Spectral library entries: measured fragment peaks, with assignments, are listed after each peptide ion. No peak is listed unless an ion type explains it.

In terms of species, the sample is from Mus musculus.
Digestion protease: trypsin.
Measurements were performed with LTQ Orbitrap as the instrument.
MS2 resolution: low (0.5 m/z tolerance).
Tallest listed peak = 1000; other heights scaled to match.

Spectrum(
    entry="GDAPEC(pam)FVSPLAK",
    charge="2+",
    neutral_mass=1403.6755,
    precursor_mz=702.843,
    mz_values=[428.34, 429.35, 470.24, 515.41, 516.42, 581.60, 614.47, 615.57, 616.97, 761.57, 762.68, 773.30, 791.52, 792.62, 872.62, 873.51, 890.50, 891.67, 935.68, 936.86, 977.57, 978.45, 1161.74, 1162.70, 1258.65],
    intensity_values=[124, 20, 22, 212, 47, 1000, 88, 22, 191, 68, 17, 24, 32, 16, 39, 15, 127, 33, 52, 36, 80, 23, 27, 20, 33],
    label=["y(4)", "y(4) isotope", "b(5)", "y(5)", "y(5) isotope", "y(10) 2+", "y(6)", "y(6) isotope", "y(11) 2+", "y(7)", "y(7) isotope", "b(7)-H2O", "b(7)", "b(7) isotope", "b(8)-H2O", "b(8)-H2O isotope", "b(8)", "b(8) isotope", "y(8)", "y(8) isotope", "b(9)", "b(9) isotope", "y(10)", "y(10) isotope", "b(12)"]
)
Reliability: good, 90%

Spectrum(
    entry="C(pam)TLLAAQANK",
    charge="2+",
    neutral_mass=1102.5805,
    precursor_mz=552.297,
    mz_values=[261.13, 276.04, 332.14, 371.12, 372.15, 389.17, 442.28, 443.25, 460.23, 461.25, 474.32, 502.32, 503.27, 531.30, 532.29, 543.08, 573.36, 585.37, 602.37, 603.36, 626.32, 644.40, 715.47, 716.45, 772.38, 828.55, 829.56, 843.46, 939.52, 940.52, 957.48],
    intensity_values=[52, 149, 86, 245, 44, 257, 38, 39, 175, 37, 117, 221, 39, 378, 91, 1000, 107, 78, 594, 149, 39, 57, 506, 159, 87, 443, 159, 53, 29, 32, 51],
    label=["y(2)", "b(2)", "y(3)", "b(3)-H2O", "b(3)-H2O isotope", "b(3)", "y(4)-H2O", "y(4)-NH3", "y(4)", "y(4) isotope", "a(4)", "b(4)", "b(4) isotope", "y(5)", "y(5) isotope", "precursor-H2O 2+", "b(5)", "y(6)-NH3", "y(6)", "y(6) isotope", "b(6)-H2O", "b(6)", "y(7)", "y(7) isotope", "b(7)", "y(8)", "y(8) isotope", "b(8)", "b(9)-H2O", "b(9)-NH3", "b(9)"]
)
Reliability: good, 90%

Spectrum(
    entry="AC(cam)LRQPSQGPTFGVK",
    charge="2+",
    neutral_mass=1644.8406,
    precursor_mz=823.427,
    mz_values=[303.35, 450.50, 501.28, 502.26, 551.45, 601.42, 612.38, 629.42, 651.51, 705.51, 706.61, 813.53, 814.60, 941.50, 998.65, 1017.65, 1018.58, 1128.68, 1129.79, 1145.73, 1196.77, 1343.75, 1344.92, 1400.84, 1499.83, 1500.87],
    intensity_values=[78, 244, 425, 90, 76, 149, 85, 667, 207, 562, 108, 121, 1000, 724, 462, 609, 384, 253, 132, 112, 180, 291, 247, 92, 308, 285],
    label=["y(3)", "y(4)", "b(4)", "b(4) isotope", "y(5)", "a(5)", "b(5)-NH3", "b(5)", "y(12) 2+", "y(7)", "y(7) isotope", "b(7)", "precursor-H2O 2+", "b(8)", "b(9)", "y(10)", "y(10) isotope", "y(11)-NH3", "y(11)-NH3 isotope", "y(11)", "b(11)", "b(12)", "b(12) isotope", "b(13)", "b(14)", "b(14) isotope"]
)
Reliability: firm, 99%